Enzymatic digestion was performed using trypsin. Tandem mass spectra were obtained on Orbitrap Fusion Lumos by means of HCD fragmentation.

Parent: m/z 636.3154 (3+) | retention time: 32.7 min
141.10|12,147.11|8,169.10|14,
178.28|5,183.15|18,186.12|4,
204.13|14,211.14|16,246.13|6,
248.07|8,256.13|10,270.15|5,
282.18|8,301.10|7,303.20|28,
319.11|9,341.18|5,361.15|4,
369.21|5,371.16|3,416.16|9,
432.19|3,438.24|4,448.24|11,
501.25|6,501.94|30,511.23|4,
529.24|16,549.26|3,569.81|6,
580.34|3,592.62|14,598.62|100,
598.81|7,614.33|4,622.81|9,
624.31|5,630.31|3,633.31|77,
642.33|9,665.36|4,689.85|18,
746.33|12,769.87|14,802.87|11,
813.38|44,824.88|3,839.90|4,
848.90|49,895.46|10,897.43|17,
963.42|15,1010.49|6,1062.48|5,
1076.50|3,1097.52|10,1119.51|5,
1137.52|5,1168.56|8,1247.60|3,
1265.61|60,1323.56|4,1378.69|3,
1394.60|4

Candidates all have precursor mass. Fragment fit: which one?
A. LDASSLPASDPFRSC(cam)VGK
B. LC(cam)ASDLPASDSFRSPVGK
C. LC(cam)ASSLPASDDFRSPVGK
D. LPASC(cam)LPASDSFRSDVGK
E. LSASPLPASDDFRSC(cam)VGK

(D)
How many b and y ions match? 5 for A, 6 for B, 6 for C, 23 for D and 5 for E.

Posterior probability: 99%
Matched peaks: int. PA-CO = 141.10, y1 = 147.11, int. PA = 169.10, a2 = 183.15, y2-H2O = 186.12, y2 = 204.13, b2 = 211.14, int. SC(cam) = 248.07, int. PAS = 256.13, b3 = 282.18, int. ASC(cam)-H2O = 301.10, y3 = 303.20, int. ASC(cam) = 319.11, int. SC(cam)L = 361.15, b4 = 369.21, int. PASD = 371.16, int. PASC(cam) = 416.16, int. ASC(cam)L = 432.19, y8^2 = 448.24, a5 = 501.25, b5-H2O = 511.23, b5 = 529.24, y10^2 = 549.26, y17^3 = 598.62, a6 = 614.33, prec-H2O^3 = 630.31, y12^2 = 633.31, b6 = 642.33, y13^2 = 689.85, y14^2 = 769.87, b15^2 = 802.87, y15^2 = 813.38, y16-H2O^2 = 839.90, y16^2 = 848.90, y8 = 895.46, y17^2 = 897.43, y9 = 1010.49, y10 = 1097.52, y11 = 1168.56, y12-H2O = 1247.60, y12 = 1265.61, y13 = 1378.69